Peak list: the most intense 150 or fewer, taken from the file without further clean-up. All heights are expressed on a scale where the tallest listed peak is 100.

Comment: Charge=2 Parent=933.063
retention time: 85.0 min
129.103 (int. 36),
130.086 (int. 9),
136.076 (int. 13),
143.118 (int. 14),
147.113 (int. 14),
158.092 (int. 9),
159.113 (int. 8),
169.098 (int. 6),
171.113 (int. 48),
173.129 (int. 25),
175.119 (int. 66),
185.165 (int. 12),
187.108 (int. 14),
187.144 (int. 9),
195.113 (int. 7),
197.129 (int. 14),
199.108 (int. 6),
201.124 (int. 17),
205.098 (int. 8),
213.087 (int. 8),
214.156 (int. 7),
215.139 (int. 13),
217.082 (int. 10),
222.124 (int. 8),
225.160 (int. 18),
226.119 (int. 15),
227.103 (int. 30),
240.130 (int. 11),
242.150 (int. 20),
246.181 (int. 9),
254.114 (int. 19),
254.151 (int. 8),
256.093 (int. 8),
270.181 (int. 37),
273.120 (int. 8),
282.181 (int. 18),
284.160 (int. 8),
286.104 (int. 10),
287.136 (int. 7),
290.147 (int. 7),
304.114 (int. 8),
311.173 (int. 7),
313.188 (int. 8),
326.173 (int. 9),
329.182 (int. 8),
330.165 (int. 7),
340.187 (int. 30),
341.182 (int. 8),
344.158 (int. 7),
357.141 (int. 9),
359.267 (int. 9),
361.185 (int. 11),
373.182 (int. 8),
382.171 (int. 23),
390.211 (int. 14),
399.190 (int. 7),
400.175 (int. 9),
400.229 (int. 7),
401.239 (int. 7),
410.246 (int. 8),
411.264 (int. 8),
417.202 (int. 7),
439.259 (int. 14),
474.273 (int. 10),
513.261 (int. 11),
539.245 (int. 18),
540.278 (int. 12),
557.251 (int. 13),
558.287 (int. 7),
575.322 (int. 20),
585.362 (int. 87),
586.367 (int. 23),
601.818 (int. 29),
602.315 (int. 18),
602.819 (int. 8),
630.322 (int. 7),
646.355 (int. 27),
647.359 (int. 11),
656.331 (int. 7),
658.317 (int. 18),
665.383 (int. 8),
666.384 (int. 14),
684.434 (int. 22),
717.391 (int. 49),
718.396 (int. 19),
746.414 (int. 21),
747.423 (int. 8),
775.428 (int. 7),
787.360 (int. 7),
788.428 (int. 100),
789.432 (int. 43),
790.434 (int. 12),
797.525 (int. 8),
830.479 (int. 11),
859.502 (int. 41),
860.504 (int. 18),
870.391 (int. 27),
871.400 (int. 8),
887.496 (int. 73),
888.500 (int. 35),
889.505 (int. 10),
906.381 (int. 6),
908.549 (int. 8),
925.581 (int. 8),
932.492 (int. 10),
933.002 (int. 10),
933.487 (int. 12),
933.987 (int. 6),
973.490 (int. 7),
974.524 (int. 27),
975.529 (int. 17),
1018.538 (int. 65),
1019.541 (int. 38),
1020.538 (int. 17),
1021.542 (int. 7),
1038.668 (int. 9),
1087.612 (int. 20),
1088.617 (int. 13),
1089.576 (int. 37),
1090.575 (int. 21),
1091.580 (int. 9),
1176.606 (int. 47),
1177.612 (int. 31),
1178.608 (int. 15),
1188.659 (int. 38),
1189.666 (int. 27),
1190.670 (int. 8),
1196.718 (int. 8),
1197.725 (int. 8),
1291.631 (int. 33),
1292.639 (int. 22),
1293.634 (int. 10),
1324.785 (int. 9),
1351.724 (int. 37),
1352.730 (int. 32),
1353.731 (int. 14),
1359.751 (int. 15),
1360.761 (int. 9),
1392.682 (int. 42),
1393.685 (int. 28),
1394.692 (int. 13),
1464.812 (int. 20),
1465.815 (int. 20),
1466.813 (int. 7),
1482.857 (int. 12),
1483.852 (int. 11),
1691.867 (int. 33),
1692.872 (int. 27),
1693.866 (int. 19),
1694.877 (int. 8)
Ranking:
1. VAVIGTGASAIQIVPEIVK, confident
Theoretical neutral mass: 1864.1033 Da
Intensity explained: 15%
Cleavages seen: 13 of 18
Observed mass: 1864.111 Da
Residues the ladder does not order: V1-A2, G5-T6, G7-A8, S9-A10, P15-E16
Fragment annotation:
| m/z | ion |
|---|---|
| 129.103 | y1-H2O |
| 130.086 | y1-NH3 |
| 143.118 | a2 |
| 147.113 | y1 |
| 171.113 | b2 |
| 246.181 | y2 |
| 270.181 | b3 |
| 359.267 | y3 |
| 585.362 | y5 |
| 586.367 | y5 isotope |
| 684.434 | y6 |
| 797.525 | y7 |
| 908.549 | y8-NH3 |
| 925.581 | y8 |
| 1038.668 | y9 |
| 1196.718 | y11 |
| 1197.725 | y11 isotope |
| 1324.785 | y13 |
| 1482.857 | y15 |
| 1483.852 | y15 isotope |

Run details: The specimen is from Mycolicibacterium smegmatis MC2 155. Experimental condition: strain: MC2155; treatment: anti-FLAG co-immunoprecipitation. Protease: trypsin. The peptides were measured on Q Exactive.